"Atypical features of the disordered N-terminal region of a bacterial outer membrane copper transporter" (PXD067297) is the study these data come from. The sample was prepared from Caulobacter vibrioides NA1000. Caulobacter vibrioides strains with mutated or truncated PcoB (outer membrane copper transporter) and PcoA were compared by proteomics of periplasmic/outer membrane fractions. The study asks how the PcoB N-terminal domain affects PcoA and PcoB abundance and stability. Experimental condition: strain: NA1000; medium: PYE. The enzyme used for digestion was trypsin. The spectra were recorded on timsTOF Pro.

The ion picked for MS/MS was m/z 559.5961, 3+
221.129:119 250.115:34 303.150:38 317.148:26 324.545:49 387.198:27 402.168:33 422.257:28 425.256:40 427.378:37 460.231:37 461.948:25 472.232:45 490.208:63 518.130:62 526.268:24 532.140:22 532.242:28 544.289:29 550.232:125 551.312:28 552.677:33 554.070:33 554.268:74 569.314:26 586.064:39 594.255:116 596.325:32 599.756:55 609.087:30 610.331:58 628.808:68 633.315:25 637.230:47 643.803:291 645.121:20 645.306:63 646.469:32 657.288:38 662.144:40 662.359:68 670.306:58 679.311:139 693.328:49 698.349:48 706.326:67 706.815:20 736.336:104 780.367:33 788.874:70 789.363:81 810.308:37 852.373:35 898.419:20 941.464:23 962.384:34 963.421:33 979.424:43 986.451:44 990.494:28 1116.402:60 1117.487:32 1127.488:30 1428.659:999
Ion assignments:
m/z 532.242: y5
m/z 679.311: y6
m/z 736.336: y7
m/z 979.424: y9
m/z 490.208: y9^2
m/z 594.255: y11^2
m/z 643.803: y12^2
m/z 1428.659: y14
m/z 698.349: b7
m/z 941.464: b9
m/z 962.384: y9-NH3
m/z 550.232: y10-NH3^2
m/z 670.306: y13-H2O^2
m/z 706.326: y14-NH3^2
m/z 221.129: a2
Candidate sequences:
  TFAAVAHQDGFNDGAR, probability 70%
  none of these, probability 30%
Neutral mass: 1675.766 Da